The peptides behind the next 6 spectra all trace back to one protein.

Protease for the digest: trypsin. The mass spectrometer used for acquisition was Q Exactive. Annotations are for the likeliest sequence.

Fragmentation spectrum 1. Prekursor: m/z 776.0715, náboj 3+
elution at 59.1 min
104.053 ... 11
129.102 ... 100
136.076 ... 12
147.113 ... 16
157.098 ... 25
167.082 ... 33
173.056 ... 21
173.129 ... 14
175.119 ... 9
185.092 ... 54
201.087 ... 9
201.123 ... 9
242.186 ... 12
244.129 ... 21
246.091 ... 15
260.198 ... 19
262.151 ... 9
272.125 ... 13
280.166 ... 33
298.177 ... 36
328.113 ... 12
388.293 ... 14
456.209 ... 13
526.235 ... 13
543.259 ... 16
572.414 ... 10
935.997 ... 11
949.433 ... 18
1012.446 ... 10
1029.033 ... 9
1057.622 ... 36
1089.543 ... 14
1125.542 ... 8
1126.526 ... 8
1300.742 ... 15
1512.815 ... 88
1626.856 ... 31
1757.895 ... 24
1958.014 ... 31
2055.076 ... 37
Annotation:
104.053 M immonium
129.102 y1-18
147.113 y1
157.098 internal GV
167.082 internal PS-18
173.056 b2
173.129 internal SI-28
185.092 internal PS
201.087 internal EA
201.123 internal SI
242.186 y2-18
244.129 a3
246.091 internal MN
260.198 y2
272.125 b3
280.166 internal PSI-18
298.177 internal PSI
328.113 internal PDD
388.293 y3
456.209 b5
543.259 internal PSIMN
572.414 y5
935.997 y17^2
1057.622 y10
1300.742 y12
1512.815 y14
1626.856 y15
1757.895 y16
1958.014 y18
2055.076 y19
Interpretation: DGVPSIMNPDDKGGLEEALKLK
Est. probability: 99%

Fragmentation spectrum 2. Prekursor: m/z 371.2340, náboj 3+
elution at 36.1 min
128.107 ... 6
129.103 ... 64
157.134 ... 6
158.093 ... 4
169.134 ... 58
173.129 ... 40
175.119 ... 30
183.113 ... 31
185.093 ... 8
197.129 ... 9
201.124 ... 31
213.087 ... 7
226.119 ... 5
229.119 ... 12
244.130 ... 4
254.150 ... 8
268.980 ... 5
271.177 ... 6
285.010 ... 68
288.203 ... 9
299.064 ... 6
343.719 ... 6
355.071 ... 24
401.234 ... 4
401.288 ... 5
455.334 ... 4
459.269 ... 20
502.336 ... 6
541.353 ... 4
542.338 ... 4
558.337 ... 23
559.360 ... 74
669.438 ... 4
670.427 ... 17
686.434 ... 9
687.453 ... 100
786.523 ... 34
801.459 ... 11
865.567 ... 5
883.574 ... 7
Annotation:
158.093 y1-17
169.134 internal PV-28
175.119 y1
185.093 internal DP-28
197.129 internal PV
201.124 a2
213.087 internal DP
229.119 b2
271.177 y2-17
288.203 y2
401.288 y3
502.336 y4
541.353 y5-18
559.360 y5
669.438 y6-18
670.427 y6-17
687.453 y6
786.523 y7
865.567 y8-18
883.574 y8
Interpretation: LDPVKGTLIR
Est. probability: 99%
Probable co-eluting peptide: SIIDKVNAVR (3+, m/z 372.23): y4 459.269, y5 558.337, y6 686.434, y7 801.459

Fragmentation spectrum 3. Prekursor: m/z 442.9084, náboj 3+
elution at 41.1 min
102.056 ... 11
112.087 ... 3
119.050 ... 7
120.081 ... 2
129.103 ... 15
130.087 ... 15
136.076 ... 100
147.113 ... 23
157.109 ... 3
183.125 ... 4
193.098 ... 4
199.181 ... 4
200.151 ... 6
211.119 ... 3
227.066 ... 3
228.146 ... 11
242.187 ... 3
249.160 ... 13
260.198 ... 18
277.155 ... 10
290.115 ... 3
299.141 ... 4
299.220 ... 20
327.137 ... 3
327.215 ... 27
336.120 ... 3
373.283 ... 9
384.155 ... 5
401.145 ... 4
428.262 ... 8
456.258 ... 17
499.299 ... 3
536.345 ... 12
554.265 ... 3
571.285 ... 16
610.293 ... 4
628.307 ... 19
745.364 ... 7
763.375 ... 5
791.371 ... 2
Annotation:
102.056 E immonium
112.087 R-17 immonium
129.103 y1-18
130.087 y1-17
136.076 Y immonium
147.113 y1
200.151 a2
211.119 b2-17
228.146 b2
242.187 y2-18
249.160 internal YL-28
260.198 y2
277.155 internal YL
299.141 internal YY-28
299.220 a3
327.137 internal YY
327.215 b3
336.120 internal DGY
373.283 y3
384.155 internal GYY
428.262 a4
456.258 b4
536.345 y4
571.285 b5
610.293 b6-18
628.307 b6
763.375 a7
791.371 b7
Interpretation: RAVEDGYYLLK
Est. probability: 99%

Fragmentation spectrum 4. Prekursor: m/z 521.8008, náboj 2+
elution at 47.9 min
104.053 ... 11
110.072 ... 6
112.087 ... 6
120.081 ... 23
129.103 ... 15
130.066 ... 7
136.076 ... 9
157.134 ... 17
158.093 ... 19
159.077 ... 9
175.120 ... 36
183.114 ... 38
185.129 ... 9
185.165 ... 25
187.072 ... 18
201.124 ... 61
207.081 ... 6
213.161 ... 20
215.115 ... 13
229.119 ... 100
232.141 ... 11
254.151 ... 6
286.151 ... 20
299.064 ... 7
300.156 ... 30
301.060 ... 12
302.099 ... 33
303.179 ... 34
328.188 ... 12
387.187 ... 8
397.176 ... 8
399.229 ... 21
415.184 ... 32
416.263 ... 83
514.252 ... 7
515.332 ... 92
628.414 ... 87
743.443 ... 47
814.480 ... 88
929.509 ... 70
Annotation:
112.087 R-17 immonium
157.134 internal IA-28
158.093 y1-17
159.077 internal DA-28
175.120 y1
185.129 internal IA
185.165 internal LV-28
187.072 internal DA
201.124 a2
213.161 internal LV
215.115 y2-17
229.119 b2
232.141 y2
286.151 y3-17
300.156 b3
302.099 internal DAD
303.179 y3
328.188 internal DLV
387.187 a4
397.176 b4-18
415.184 b4
416.263 y4
515.332 y5
628.414 y6
743.443 y7
814.480 y8
929.509 y9
Interpretation: LDADLVIAGR
Est. probability: 99%

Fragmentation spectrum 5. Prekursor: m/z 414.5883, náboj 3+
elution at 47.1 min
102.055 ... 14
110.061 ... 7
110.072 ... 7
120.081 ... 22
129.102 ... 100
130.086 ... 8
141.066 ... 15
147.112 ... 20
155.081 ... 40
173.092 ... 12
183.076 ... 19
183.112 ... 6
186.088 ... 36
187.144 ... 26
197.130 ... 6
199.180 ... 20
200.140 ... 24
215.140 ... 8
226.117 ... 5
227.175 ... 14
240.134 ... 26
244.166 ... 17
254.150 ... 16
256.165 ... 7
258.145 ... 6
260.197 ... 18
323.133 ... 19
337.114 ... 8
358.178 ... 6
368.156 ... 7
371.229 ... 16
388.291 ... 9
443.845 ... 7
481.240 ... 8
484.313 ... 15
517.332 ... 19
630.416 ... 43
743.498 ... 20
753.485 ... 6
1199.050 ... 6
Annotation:
102.055 a1
129.102 y1-18
130.086 y1-17
147.112 y1
173.092 a2
183.076 b2-18
260.197 y2
368.156 b4-18
371.229 internal LEK
388.291 y3
481.240 b5-18
484.313 internal ILEK
517.332 y4
630.416 y5
743.498 y6
Interpretation: EAANIILEKLK
Est. probability: 99%

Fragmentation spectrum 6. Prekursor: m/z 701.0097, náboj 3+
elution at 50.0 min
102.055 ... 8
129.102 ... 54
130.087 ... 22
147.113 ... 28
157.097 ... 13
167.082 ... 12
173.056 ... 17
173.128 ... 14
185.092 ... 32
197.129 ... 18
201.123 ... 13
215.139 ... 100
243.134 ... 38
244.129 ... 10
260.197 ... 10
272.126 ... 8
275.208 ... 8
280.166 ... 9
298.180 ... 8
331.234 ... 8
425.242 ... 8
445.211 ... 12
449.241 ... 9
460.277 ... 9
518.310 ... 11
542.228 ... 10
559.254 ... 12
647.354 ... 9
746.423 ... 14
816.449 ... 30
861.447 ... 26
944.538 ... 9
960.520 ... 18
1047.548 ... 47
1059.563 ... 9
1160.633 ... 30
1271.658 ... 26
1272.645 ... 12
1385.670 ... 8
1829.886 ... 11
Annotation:
102.055 E immonium
129.102 y1-18
130.087 y1-17
147.113 y1
173.056 b2
244.129 a3
260.197 y2
272.126 b3
331.234 y3
445.211 internal PSIM(ox)
460.277 y4
559.254 internal PSIM(ox)N
816.449 y8
944.538 y9
1059.563 y10
1271.658 y12
1385.670 y13
1829.886 y17
Interpretation: DGVPSIM(ox)NPDDKGGLEEALK
Est. probability: 99%
Probable co-eluting peptide: EILSVDVEGWKK (2+, m/z 701.88): b2 243.134, y2 275.208, y4 518.310, y5 647.354, y6 746.423, y7 861.447, y8 960.520, y9 1047.548, y10 1160.633

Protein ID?
Electron transfer flavoprotein subunit beta (etfB, A0A0B7GYW9, Treponema phagedenis).

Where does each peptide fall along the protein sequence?
LDPVKGTLIR (18-27), DGVPSIMNPDDKGGLEEALK (28-47), DGVPSIMNPDDKGGLEEALKLK (28-49), LDADLVIAGR (108-117), RAVEDGYYLLK (159-169), EAANIILEKLK (246-256).

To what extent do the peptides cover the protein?
Of the 261 residues in the protein, the peptides cover 64, or 25%.